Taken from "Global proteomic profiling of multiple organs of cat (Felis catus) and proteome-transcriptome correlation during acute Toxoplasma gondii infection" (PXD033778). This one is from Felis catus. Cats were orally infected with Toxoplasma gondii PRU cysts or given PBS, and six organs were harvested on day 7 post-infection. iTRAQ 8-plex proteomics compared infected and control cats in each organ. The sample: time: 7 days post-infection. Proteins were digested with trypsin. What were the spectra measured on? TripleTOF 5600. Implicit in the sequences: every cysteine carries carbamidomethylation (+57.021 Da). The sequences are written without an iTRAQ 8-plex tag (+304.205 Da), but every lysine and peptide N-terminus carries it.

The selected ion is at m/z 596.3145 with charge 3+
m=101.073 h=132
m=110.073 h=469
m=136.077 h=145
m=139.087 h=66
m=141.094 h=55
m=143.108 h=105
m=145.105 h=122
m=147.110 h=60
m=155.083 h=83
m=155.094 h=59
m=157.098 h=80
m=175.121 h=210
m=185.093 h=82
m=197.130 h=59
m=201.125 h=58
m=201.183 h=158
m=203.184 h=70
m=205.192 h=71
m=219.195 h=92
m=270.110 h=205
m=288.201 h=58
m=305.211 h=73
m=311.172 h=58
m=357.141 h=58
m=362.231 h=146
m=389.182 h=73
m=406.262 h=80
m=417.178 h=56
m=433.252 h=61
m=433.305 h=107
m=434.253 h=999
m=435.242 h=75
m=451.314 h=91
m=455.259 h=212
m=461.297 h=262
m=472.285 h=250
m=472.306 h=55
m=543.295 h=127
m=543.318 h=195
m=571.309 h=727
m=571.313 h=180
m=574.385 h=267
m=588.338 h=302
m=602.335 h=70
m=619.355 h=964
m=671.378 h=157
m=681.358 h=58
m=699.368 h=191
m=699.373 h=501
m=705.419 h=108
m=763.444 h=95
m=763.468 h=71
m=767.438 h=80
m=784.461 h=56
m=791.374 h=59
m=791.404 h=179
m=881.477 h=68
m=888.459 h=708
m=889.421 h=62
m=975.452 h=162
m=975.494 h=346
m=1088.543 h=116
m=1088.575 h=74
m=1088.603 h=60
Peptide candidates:
1. EHQISPGDFPSLR, 0.99
Modifications: only the fixed ones
Bond coverage: 10 of 12
From protein: EH domain-containing protein 1 (MAP4K2, A0ABI8AQW1)
Residues whose order the peaks leave open: G7-D8, P10-S11
Peak labels:
| m/z | ion |
|---|---|
| 110.073 | immonium H |
| 155.083 | internal PG |
| 157.098 | internal SP-CO |
| 175.121 | y1 |
| 185.093 | internal SP |
| 201.125 | internal IS |
| 270.110 | internal PGD |
| 288.201 | y2 |
| 305.211 | cleaved tag |
| 357.141 | internal SPGD |
| 406.262 | a1 |
| 417.178 | internal PGDF |
| 434.253 | b1 |
| 455.259 | y4-NH3 |
| 472.285 | y4 |
| 543.318 | a2 |
| 571.313 | b2 |
| 602.335 | y5-NH3 |
| 619.355 | y5 |
| 671.378 | a3 |
| 681.358 | b3-H2O |
| 699.373 | b3 |
| 791.404 | y7 |
| 881.477 | b5-H2O |
| 888.459 | y8 |
| 975.494 | y9 |
| 1088.575 | y10 |